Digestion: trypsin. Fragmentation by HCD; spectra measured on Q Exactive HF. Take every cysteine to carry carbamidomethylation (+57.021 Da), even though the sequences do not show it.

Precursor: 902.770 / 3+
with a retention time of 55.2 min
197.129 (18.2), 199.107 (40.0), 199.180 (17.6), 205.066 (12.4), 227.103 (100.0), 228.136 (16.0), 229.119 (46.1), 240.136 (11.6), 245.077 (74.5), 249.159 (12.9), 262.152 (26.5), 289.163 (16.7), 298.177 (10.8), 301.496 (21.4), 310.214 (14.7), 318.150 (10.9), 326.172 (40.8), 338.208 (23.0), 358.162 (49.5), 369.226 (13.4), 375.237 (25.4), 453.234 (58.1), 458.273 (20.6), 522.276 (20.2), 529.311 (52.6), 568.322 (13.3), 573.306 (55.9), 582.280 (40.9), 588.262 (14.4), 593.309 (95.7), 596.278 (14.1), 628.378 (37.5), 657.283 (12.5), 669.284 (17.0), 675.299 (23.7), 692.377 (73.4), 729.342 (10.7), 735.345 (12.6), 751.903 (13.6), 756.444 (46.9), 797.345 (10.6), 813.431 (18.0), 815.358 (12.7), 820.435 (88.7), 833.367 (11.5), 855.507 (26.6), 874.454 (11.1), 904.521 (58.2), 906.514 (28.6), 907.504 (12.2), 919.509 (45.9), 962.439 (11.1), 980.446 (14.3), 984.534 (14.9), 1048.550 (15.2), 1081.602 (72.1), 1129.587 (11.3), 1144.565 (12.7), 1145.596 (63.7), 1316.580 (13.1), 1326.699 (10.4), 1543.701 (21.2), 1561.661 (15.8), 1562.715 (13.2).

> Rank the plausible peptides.
[-17.0265]-QIIDEFGTKEGDTGSPEVQVAM[+15.9949]LSR [99%]

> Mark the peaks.
197.129 -> a2 | 262.152 -> y2 | 310.214 -> a3 | 318.150 -> internal VAM[+15.9949] | 326.172 -> internal PEV | 338.208 -> b3 | 358.162 -> internal IDE | 375.237 -> y3 | 453.234 -> b4 | 458.273 -> y4-CH4SO | 522.276 -> y4 | 529.311 -> y5-CH4SO | 573.306 -> y10++ | 582.280 -> b5 | 593.309 -> y5 | 628.378 -> y6-CH4SO | 692.377 -> y6 | 729.342 -> b6 | 756.444 -> y7-CH4SO | 820.435 -> y7 | 855.507 -> y8-CH4SO | 919.509 -> y8 | 1048.550 -> y9 | 1081.602 -> y10-CH4SO | 1144.565 -> b10 | 1145.596 -> y10 | 1326.699 -> y13-CH4SO | 1543.701 -> b15-H2O

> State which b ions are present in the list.
b3, b4, b5, b6 and b10.

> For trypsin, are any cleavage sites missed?
1 missed, following K9.